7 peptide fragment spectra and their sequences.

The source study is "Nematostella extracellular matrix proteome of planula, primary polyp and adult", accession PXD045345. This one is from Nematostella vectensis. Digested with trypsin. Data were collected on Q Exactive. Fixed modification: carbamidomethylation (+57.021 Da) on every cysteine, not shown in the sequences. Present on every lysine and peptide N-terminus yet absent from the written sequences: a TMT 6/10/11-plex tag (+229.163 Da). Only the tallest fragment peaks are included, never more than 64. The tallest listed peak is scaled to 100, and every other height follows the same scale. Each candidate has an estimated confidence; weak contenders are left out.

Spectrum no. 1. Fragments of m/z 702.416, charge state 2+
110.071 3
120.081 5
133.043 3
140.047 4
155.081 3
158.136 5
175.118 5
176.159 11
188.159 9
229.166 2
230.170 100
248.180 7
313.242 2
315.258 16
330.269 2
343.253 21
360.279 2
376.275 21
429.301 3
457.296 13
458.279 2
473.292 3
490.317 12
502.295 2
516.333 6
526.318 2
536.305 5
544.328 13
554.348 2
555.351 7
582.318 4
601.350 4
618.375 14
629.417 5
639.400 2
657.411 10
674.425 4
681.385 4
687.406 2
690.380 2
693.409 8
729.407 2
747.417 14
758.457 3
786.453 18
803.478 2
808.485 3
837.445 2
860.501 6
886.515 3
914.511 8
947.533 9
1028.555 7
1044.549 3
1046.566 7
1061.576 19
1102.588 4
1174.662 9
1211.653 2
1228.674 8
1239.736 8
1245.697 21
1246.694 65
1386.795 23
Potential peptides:
1. LNSLEQNK (prob. 99%)
Chemical formula: C55[13C]8H108N14[15N]2O19; Protein match: small monomeric GTPase (NEMVEDRAFT_v1g191733, A7SNL1)
Peaks accounted for:
230.170 intact tag
315.258 a1
343.253 b1
376.275 y1
429.301 a2
457.296 b2
473.292 y2-17
490.317 y2
516.333 a3
526.318 b3-18
544.328 b3
601.350 y3-17
618.375 y3
629.417 a4
639.400 b4-18
657.411 b4
693.409 parent-18^2+
729.407 y4-18
747.417 y4
758.457 a5
786.453 b5
860.501 y5
886.515 a6
914.511 b6
947.533 y6
1028.555 b7
1044.549 y7-17
1061.576 y7

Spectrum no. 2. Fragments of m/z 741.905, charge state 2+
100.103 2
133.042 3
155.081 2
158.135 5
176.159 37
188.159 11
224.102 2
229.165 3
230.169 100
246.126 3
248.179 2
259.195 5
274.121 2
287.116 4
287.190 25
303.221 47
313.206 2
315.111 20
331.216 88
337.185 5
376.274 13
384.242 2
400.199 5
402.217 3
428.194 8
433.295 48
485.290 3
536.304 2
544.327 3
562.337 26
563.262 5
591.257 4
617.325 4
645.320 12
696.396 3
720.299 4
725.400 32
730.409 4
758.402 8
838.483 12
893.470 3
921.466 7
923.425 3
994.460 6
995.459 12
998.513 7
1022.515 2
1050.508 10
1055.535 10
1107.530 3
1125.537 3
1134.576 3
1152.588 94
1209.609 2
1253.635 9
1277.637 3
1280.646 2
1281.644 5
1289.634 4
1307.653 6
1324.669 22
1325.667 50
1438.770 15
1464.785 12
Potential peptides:
1. TPGCLYEGK (prob. 99%)
Chemical formula: C60[13C]8H109N13[15N]2O19S; Protein match: Uncharacterized protein (NEMVEDRAFT_v1g214960, A7SNH9)
Peaks accounted for:
133.042 imm. C(cam)
155.081 internal-PG
230.169 intact tag
246.126 internal-CL-28
274.121 internal-CL
303.221 a1
315.111 internal-PGC
331.216 b1
376.274 y1
428.194 internal-PGCL
433.295 y2
485.290 b3
544.327 y3-18
562.337 y3
591.257 internal-PGCLY
617.325 a4
645.320 b4
720.299 internal-PGCLYE
725.400 y4
730.409 a5
758.402 b5
838.483 y5
893.470 a6
921.466 b6
998.513 y6
1022.515 a7
1050.508 b7
1055.535 y7
1107.530 b8
1134.576 y8-18
1152.588 y8

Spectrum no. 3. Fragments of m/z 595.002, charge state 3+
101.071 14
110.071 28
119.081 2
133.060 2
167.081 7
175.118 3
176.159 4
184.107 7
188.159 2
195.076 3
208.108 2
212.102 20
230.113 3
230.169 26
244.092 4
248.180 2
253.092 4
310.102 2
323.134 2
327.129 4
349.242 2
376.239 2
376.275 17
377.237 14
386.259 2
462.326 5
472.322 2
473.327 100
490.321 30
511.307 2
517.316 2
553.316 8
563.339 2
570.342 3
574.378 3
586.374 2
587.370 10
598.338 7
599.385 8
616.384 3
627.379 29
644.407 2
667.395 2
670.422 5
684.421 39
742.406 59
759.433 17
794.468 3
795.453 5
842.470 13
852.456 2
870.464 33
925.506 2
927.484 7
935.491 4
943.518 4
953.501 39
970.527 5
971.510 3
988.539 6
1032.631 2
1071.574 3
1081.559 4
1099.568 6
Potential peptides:
1. FIHDQTQPNPK (prob. 99%)
Chemical formula: C75[13C]8H129N19[15N]2O22; Protein match: Citrate transport protein (NEMVEDRAFT_v1g237474, A7SSE4)
Peaks accounted for:
101.071 imm. Q
110.071 imm. H
184.107 internal-PN-28
212.102 internal-PN
230.113 internal-QT
230.169 intact tag
244.092 internal-DQ
253.092 internal-HD
349.242 a1
376.275 y1
377.237 b1
462.326 a2
473.327 y2
490.321 b2
570.342 y3-17
587.370 y3
599.385 a3
627.379 b3
667.395 y4-17
684.421 y4
742.406 b4
795.453 y5-17
842.470 a5
852.456 b5-18
870.464 b5
943.518 a6
953.501 b6-18
971.510 b6
1071.574 a7
1081.559 b7-18
1099.568 b7

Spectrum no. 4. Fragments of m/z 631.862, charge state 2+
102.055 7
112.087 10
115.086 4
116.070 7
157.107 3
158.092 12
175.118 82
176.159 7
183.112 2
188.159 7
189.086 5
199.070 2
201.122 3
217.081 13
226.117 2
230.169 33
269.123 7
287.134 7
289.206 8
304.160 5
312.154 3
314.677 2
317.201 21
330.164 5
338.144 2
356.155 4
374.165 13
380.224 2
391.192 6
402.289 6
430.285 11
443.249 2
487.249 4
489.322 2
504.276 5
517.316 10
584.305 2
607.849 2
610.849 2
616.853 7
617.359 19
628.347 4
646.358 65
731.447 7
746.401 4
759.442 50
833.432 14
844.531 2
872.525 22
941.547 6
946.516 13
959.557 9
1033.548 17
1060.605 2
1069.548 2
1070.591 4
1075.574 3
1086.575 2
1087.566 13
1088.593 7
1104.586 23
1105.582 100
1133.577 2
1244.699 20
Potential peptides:
1. SLSEILSER (prob. 99%)
Chemical formula: C51[13C]4H96N13[15N]O19; Protein match: Band 7 domain-containing protein (NEMVEDRAFT_v1g98373, A7RZ14)
Peaks accounted for:
102.055 imm. E
112.087 imm. R-17
157.107 y1-18
158.092 y1-17
175.118 y1
183.112 internal-LS-18
189.086 internal-SE-28
199.070 internal-SE-18
201.122 internal-LS
217.081 internal-SE
230.169 intact tag
287.134 y2-17
289.206 a1
304.160 y2
312.154 internal-LSE-18
317.201 b1
330.164 internal-LSE
374.165 y3-17
391.192 y3
402.289 a2
430.285 b2
443.249 internal-LSEI
487.249 y4-17
489.322 a3
504.276 y4
517.316 b3
617.359 y5
628.347 b4-18
646.358 b4
731.447 a5
746.401 y6
759.442 b5
833.432 y7
844.531 a6
872.525 b6
941.547 b7-18
946.516 y8
959.557 b7
1060.605 a8
1070.591 b8-18
1088.593 b8

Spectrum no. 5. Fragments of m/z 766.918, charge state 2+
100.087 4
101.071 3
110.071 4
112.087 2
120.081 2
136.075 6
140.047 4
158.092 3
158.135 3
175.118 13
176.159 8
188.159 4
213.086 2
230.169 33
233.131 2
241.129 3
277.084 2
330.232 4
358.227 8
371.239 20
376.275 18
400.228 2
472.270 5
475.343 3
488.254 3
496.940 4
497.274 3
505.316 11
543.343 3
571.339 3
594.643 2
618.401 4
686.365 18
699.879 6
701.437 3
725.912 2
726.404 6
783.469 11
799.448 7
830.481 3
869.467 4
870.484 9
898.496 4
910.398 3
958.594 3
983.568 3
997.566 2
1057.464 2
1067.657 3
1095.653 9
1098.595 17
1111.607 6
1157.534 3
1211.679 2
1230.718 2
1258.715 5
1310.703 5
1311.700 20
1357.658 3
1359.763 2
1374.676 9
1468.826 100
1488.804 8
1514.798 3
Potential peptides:
1. QNVDLALDLM(ox)R (prob. 99%)
Chemical formula: C62[13C]4H114N17[15N]O21S
Peaks accounted for:
101.071 imm. Q
112.087 imm. R-17
158.092 y1-17
175.118 y1
230.169 intact tag
330.232 a1
358.227 b1
371.239 y3-64
472.270 b2
543.343 a3
571.339 b3
686.365 b4
783.469 y7-64
799.448 b5
870.484 b6
898.496 y8-64
983.568 b7
997.566 y9-64
1098.595 b8
1111.607 y10-64
1211.679 b9

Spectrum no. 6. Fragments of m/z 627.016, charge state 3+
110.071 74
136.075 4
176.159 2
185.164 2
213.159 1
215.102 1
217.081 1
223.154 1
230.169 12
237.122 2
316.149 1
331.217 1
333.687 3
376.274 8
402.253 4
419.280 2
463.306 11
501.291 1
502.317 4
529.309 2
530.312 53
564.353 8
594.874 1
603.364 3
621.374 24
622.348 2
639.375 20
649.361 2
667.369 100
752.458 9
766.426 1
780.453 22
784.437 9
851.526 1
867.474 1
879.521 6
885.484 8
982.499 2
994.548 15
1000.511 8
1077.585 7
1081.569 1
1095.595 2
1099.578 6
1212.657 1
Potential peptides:
1. TAQHIVDTYGTSK (prob. 99%)
Chemical formula: C77[13C]8H137N19[15N]2O26; Protein match: VWFA domain-containing protein (NEMVEDRAFT_v1g207953, A7S7E3)
Peaks accounted for:
110.071 imm. H
136.075 imm. Y
185.164 internal-IV-28
213.159 internal-IV
215.102 internal-VD
217.081 internal-DT
223.154 y2-18^2+
230.169 intact tag
316.149 internal-VDT
331.217 b1
376.274 y1
402.253 b2
463.306 y2
502.317 a3
530.312 b3
564.353 y3
603.364 y4-18
621.374 y4
639.375 a4
649.361 b4-18
667.369 b4
752.458 a5
766.426 y5-18
780.453 b5
784.437 y5
851.526 a6
867.474 y6-18
879.521 b6
885.484 y6
982.499 y7-18
994.548 b7
1000.511 y7
1077.585 b8-18
1081.569 y8-18
1095.595 b8
1099.578 y8
1212.657 y9

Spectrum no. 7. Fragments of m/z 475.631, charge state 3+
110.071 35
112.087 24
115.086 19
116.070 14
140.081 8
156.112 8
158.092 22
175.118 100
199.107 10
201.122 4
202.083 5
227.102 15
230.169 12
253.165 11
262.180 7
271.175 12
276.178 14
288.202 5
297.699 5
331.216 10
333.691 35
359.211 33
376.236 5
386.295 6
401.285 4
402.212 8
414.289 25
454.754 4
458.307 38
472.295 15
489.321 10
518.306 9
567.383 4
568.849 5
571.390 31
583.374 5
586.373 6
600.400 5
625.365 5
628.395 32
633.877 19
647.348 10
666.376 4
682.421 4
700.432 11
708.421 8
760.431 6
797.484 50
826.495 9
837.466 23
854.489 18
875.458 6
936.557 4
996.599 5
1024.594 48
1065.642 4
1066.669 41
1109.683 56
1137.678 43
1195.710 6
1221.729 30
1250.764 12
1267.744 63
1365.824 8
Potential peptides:
1. ELRPEIGLLR (prob. 99%)
Chemical formula: C61[13C]4H114N17[15N]O17; Protein match: Disease resistance R13L4/SHOC-2-like LRR domain-containing protein (NEMVEDRAFT_v1g30743, A7RNR2)
Peaks accounted for:
112.087 imm. R-17
158.092 y1-17
175.118 y1
199.107 internal-PE-28
227.102 internal-PE
230.169 intact tag
271.175 y2-17
288.202 y2
331.216 a1
359.211 b1
401.285 y3
458.307 y4
472.295 b2
571.390 y5
600.400 a3
628.395 b3
682.421 y6-18
700.432 y6
708.421 b4-17
797.484 y7
826.495 a5
837.466 b5-17
854.489 b5
936.557 y8-17
996.599 a7
1024.594 b7
1066.669 y9
1109.683 a8
1137.678 b8
1250.764 b9